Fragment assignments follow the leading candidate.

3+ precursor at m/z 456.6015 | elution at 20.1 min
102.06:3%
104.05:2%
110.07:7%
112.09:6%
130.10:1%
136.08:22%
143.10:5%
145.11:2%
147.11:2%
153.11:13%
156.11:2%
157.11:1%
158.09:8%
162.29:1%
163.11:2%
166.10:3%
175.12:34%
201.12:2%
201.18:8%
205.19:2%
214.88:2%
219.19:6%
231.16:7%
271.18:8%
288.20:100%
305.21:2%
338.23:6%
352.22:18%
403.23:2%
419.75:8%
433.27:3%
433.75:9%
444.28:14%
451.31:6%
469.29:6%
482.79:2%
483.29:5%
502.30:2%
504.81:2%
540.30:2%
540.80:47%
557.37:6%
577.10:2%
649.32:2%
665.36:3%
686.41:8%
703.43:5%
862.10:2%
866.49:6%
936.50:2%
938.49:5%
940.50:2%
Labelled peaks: {"E immonium": 102.06, "R-NH3 immonium": 112.09, "Y immonium": 136.08, "y1-H2O": 157.11, "y1-NH3": 158.09, "y1": 175.12, "b1++": 231.16, "y2-NH3": 271.18, "y2": 288.20, "whole tag": 305.21, "b3++": 352.22, "y3": 403.23, "b4++": 433.75, "b5++": 483.29, "y4": 502.30, "b6++": 540.80, "b2-NH3": 557.37, "y5": 665.36, "b3-NH3": 686.41, "b3": 703.43, "b4": 866.49}
Rank 1: (itraq8)-RLEYVDLR
Match confidence: near certain
Chemical formula: C54[13C]7H102N17[15N]O17
Monoisotopic mass: 1366.7876 Da
Bonds covered: 6 of 7
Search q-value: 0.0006
Neutral mass: 1366.783 Da
Order taken from the database: L2-E3

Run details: Proteins were subjected to digestion with trypsin. Analysis was carried out on Q Exactive.